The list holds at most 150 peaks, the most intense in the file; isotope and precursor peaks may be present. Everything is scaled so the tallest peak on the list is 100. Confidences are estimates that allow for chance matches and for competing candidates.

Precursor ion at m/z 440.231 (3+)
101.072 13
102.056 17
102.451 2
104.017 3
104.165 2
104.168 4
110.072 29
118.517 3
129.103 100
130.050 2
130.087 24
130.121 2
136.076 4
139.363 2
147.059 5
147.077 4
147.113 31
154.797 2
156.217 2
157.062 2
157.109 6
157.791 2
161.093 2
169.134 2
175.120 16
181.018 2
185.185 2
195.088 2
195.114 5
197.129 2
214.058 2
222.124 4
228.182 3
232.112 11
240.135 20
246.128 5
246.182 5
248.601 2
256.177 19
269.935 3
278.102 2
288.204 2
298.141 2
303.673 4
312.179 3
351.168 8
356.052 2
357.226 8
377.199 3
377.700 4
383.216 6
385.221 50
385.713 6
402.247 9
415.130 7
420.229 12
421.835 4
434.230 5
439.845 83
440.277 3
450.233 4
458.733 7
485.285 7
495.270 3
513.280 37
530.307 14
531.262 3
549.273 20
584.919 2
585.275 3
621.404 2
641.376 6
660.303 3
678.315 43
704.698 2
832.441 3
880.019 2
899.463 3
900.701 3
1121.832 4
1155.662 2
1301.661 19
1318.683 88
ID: RVEQKEEC(pam)VK
Est. probability: 90%
PTMs: propionamide on C8
Bond coverage: 8 of 9
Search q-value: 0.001
Protein: Transferrin receptor protein 1 (Tfrc, Q62351)
Protein's organism: Mus musculus
Order not shown by the fragments: R1-V2
Explained peaks:
m/z 101.072: imm(Q)
m/z 102.056: imm(E)
m/z 129.103: y1-H2O
m/z 130.087: y1-NH3
m/z 147.113: y1
m/z 228.182: a2
m/z 246.182: y2
m/z 256.177: b2
m/z 357.226: a3
m/z 377.199: b6-NH3^2
m/z 385.221: b3
m/z 385.713: b6^2
m/z 420.229: y3
m/z 434.230: parent-H2O^3
m/z 450.233: b7^2
m/z 458.733: y7-H2O^2
m/z 485.285: a4
m/z 495.270: b4-H2O
m/z 513.280: b4
m/z 531.262: y4-H2O
m/z 549.273: y4
m/z 641.376: b5
m/z 660.303: y5-H2O
m/z 678.315: y5
m/z 899.463: b7
m/z 1318.683: parent

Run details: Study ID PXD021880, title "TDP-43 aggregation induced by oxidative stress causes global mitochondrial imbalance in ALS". Sample source (organism): Mus musculus. enzyme=trypsin. The mass spectrometer was Q Exactive HF. Fragments with a clear isotope pattern were recalculated as singly charged ions.